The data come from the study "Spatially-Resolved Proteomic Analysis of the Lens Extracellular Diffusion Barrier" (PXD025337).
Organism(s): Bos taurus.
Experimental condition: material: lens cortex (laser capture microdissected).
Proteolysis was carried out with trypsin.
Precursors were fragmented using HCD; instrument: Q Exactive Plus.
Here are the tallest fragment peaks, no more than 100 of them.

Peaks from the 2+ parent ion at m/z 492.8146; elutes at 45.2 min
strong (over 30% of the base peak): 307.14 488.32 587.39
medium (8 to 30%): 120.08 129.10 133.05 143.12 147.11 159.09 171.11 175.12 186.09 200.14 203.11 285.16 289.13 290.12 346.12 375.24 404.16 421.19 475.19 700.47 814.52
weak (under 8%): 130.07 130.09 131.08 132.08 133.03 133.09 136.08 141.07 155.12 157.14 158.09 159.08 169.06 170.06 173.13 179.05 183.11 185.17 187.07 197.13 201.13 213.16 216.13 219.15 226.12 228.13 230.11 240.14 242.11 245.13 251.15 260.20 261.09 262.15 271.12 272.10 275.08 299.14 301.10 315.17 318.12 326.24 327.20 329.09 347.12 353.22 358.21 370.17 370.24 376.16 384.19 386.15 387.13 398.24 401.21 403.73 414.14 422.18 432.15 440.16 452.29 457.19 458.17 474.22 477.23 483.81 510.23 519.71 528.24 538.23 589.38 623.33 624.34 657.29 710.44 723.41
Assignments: 175.12 -> y1; 262.15 -> y2; 375.24 -> y3; 488.32 -> y4; 587.39 -> y5; 700.47 -> y6; 814.52 -> y7; 171.11 -> b2; 285.16 -> b3; 398.24 -> b4; 158.09 -> y1-NH3; 245.13 -> y2-NH3; 358.21 -> y3-NH3; 143.12 -> a2; 370.24 -> a4; 483.81 -> precursor-H2O++; 326.24 -> internal IVL; 327.20 -> internal NIV
Top candidate: GLNIVLISR (prob. 99%)
Molecular formula: C44H81N13O12 | Theoretical neutral mass: 983.6128 Da | Error: +1.9 ppm | Intensity explained: 31% | Bonds covered: 7 of 8 | Protein's organism: Bos taurus | Observed mass: 983.615 Da